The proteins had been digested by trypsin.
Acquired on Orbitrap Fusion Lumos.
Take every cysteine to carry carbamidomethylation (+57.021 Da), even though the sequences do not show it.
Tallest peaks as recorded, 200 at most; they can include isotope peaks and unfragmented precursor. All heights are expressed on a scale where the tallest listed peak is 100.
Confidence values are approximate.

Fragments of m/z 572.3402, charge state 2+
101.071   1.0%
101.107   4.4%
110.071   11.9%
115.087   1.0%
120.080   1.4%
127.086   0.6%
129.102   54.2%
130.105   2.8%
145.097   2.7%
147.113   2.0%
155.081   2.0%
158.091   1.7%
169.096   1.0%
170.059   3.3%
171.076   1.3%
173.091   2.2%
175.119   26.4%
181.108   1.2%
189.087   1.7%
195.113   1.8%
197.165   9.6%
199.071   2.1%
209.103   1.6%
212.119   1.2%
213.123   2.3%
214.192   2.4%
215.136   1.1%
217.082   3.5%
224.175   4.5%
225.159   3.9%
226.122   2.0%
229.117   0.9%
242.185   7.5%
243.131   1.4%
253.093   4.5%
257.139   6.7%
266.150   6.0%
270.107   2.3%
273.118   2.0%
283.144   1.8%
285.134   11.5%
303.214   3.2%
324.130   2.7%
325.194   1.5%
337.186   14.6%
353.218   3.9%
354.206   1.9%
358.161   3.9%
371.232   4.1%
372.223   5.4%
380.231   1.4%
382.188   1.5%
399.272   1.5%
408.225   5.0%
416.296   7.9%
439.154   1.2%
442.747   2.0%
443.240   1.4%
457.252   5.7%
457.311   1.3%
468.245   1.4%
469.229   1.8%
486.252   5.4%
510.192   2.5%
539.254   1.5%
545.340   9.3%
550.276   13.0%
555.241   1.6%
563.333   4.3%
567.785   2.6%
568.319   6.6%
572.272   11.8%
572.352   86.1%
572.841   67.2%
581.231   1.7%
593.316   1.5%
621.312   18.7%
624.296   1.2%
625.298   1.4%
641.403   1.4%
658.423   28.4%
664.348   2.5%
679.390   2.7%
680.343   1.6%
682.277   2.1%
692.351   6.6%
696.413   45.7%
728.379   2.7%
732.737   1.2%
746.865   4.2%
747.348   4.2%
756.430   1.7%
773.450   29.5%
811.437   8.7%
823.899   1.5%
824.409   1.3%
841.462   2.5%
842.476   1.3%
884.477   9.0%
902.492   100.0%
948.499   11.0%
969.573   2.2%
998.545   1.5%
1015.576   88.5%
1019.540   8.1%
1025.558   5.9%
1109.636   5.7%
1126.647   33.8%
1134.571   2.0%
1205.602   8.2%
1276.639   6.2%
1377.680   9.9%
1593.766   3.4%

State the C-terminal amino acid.
R = arginine.

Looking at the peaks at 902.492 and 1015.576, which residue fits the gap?
For a gap of 113.084, the match is leucine or isoleucine (L/I), with residue mass 113.084.

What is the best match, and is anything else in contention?
1) KLEDLELKR (secure, 99%)

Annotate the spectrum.
  101.107 a1
  158.091 y1-NH3
  175.119 y1
  214.192 a2
  215.136 int LE-CO
  224.175 b2-H2O
  225.159 b2-NH3
  229.117 int DL
  242.185 b2
  243.131 int LE
  303.214 y2
  353.218 b3-H2O
  354.206 b3-NH3
  358.161 int LED
  371.232 b3
  399.272 y3-NH3
  416.296 y3
  442.747 y7-H2O^2
  443.240 y7-NH3^2
  468.245 b4-H2O
  469.229 b4-NH3
  486.252 b4
  545.340 y4
  563.333 precursor-H2O^2
  641.403 y5-NH3
  658.423 y5
  728.379 b6
  756.430 y6-NH3
  773.450 y6
  841.462 b7
  884.477 y7-H2O
  902.492 y7
  969.573 b8
  998.545 y8-NH3
  1015.576 y8

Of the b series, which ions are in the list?
b2, b3, b4, b6, b7 and b8.

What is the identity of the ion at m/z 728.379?
The ion observed at m/z 728.379 is b6. It represents the first 6 residues (KLEDLE), charge 1+.

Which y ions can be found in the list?
y1, y2, y3, y4, y5, y6, y7 and y8.

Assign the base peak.
m/z 902.492 represents y7, namely the last 7 residues (EDLELKR), charge 1+.